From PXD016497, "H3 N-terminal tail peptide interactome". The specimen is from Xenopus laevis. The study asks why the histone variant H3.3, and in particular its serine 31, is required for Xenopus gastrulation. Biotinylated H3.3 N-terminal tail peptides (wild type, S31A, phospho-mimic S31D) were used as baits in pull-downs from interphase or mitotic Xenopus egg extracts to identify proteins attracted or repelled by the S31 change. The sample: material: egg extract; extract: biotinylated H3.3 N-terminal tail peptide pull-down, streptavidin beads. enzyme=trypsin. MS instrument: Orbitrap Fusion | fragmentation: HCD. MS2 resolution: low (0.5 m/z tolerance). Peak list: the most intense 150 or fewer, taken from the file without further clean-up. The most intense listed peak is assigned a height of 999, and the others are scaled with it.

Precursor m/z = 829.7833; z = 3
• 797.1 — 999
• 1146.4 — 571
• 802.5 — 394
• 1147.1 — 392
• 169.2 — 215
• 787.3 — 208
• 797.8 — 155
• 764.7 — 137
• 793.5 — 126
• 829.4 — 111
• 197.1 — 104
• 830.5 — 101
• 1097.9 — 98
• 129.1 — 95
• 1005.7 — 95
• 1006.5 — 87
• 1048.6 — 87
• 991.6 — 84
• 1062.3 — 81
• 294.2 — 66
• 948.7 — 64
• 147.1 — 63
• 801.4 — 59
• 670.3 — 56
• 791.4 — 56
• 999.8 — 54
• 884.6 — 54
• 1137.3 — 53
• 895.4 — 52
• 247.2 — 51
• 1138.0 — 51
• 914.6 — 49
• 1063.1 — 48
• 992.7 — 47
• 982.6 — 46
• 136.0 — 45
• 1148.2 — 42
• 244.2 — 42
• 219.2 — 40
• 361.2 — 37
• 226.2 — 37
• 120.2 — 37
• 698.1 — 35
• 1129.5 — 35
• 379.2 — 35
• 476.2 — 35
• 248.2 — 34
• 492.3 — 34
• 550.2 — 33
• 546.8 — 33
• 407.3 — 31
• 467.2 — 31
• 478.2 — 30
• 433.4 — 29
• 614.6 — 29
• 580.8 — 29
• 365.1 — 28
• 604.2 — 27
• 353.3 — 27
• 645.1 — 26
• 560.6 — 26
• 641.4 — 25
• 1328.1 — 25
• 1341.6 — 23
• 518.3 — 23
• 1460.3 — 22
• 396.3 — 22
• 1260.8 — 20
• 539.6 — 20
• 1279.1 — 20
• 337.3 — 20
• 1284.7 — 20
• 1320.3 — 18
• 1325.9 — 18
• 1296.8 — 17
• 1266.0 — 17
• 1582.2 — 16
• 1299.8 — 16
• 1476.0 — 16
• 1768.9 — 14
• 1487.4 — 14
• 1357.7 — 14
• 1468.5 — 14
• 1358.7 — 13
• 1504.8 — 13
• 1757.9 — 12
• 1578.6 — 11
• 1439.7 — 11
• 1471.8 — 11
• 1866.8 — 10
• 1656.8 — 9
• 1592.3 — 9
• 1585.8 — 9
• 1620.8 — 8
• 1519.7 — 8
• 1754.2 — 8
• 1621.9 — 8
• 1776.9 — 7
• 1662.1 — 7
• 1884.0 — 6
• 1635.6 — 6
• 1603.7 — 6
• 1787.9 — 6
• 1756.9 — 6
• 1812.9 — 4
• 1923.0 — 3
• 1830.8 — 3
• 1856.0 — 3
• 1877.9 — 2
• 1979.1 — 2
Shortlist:
  VPPAINQFTQALDRQTATQLFK | 0.99
Precursor mass error: -0.0 ppm
Intensity explained: 44%
Order taken from the database: P3-A4, F8-L12, R14-Q19, L20-F21
Ion assignments:
- imm. F, 120.2
- y1-H2O+, 129.1
- y1+, 147.1
- a2+, 169.2
- b2+, 197.1
- a4+, 337.3
- b4+, 365.1
- y3+, 407.3
- b5+, 478.2
- y4-NH3+, 518.3
- y9++, 546.8
- y10++, 604.2
- y20+++, 764.7
- y21+++, 797.1
- y15++, 884.6
- y16++, 948.7
- y17++, 1005.7
- y18++, 1062.3
- y19++ or b20++, 1097.9
- y20-H2O++, 1137.3
- y20++, 1146.4